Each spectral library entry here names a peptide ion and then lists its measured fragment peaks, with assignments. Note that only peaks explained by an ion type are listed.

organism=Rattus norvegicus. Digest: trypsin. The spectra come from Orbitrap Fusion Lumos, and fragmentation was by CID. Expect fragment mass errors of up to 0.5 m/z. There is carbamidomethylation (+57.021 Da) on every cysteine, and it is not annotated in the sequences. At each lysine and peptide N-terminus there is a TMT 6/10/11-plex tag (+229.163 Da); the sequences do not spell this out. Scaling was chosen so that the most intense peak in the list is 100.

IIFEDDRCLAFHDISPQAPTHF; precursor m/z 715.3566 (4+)
<pre>
501.2 ... 8 "y(4)"
572.3 ... 6 "y(5)"
585.3 ... 5 "b(3)-H2O"
621.5 ... 100 "b(13)(3+)"
659.2 ... 33 "b(14)(3+)"
671.5 ... 45 "y(17)(3+)"
688.3 ... 54 "b(15)(3+)"
696.4 ... 3 "b(9)(2+)"
732.2 ... 13 "b(10)(2+) or b(4)"
763.2 ... 12 "b(17)(3+)"
786.9 ... 15 "b(18)(3+)"
797.3 ... 32 "y(7)"
798.3 ... 8 "y(7)+i"
805.6 ... 31 "b(11)(2+)"
847.4 ... 35 "b(5)"
848.4 ... 9 "b(5)+i"
853.0 ... 13 "b(20)(3+)"
866.4 ... 3 "y(8)-H2O"
874.0 ... 4 "b(12)(2+)"
884.5 ... 29 "y(8)"
885.4 ... 9 "y(8)+i"
931.7 ... 8 "b(13)(2+)"
988.2 ... 5 "b(14)(2+)"
997.6 ... 9 "y(9)"
998.6 ... 4 "y(9)+i"
1022.7 ... 13 "b(15)-H2O(2+)"
1031.7 ... 14 "b(15)(2+)"
1112.5 ... 9 "y(10)"
1113.6 ... 4 "y(10)+i"
</pre>
How sure: high

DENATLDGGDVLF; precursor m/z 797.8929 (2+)
<pre>
279.1 ... 22 "y(2)"
345.1 ... 11 "b(1)"
722.3 ... 35 "y(7)"
760.4 ... 17 "b(5)"
788.9 ... 33 "parent-H2O(2+)"
835.4 ... 9 "y(8)"
873.3 ... 40 "b(6)"
936.5 ... 17 "y(9)"
988.4 ... 32 "b(7)"
1217.6 ... 44 "b(10)"
1316.7 ... 100 "b(11)"
</pre>
How sure: high

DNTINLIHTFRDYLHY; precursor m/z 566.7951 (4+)
<pre>
459.2 ... 6 "b(2)"
557.9 ... 40 "y(8)(2+)"
560.3 ... 37 "b(3)"
561.2 ... 9 "b(3)+i"
626.5 ... 21 "y(9)(2+) or b(9)(2+)"
673.3 ... 9 "b(4)"
683.0 ... 19 "y(10)(2+)"
739.5 ... 14 "y(11)(2+)"
787.5 ... 8 "b(5)"
796.5 ... 100 "y(12)(2+)"
</pre>
How sure: high

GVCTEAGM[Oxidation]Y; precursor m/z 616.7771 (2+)
<pre>
329.2 ... 11 "y(2)"
386.1 ... 31 "y(3)"
457.1 ... 29 "y(4)"
546.3 ... 7 "b(3)"
586.2 ... 10 "y(5)"
587.4 ... 4 "y(5)+i"
607.7 ... 100 "parent-H2O(2+)"
647.4 ... 10 "b(4)"
687.2 ... 5 "y(6)"
776.3 ... 50 "b(5)"
847.4 ... 67 "b(6)"
904.4 ... 41 "b(7)"
1051.5 ... 20 "b(8)"
</pre>
How sure: high

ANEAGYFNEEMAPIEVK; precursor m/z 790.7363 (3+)
<pre>
376.3 ... 24 "y(1)"
407.9 ... 39 "y(5)(2+)"
443.4 ... 10 "y(6)(2+)"
475.4 ... 17 "y(2)"
604.4 ... 21 "y(3)"
605.3 ... 6 "y(3)+i"
678.0 ... 50 "b(10)(2+)"
717.5 ... 4 "y(4)"
734.6 ... 8 "b(11)-H2O(2+)"
743.6 ... 67 "b(11)(2+)"
768.6 ... 6 "y(11)(2+)"
770.0 ... 12 "b(12)-H2O(2+)"
778.8 ... 74 "b(12)(2+)"
814.5 ... 100 "y(5)"
815.5 ... 30 "y(5)+i"
835.4 ... 11 "b(6)"
836.4 ... 4 "b(6)+i"
884.0 ... 10 "b(14)(2+)"
885.5 ... 16 "y(6)"
886.5 ... 8 "y(6)+i"
948.7 ... 8 "b(15)(2+)"
982.5 ... 7 "b(7)"
998.2 ... 25 "b(16)(2+)"
1016.7 ... 6 "y(7)"
1096.5 ... 4 "b(8)"
1354.6 ... 6 "b(10)"
1485.7 ... 4 "b(11)"
1486.6 ... 4 "b(11)+i"
1556.7 ... 24 "b(12)"
1557.7 ... 16 "b(12)+i"
</pre>
How sure: high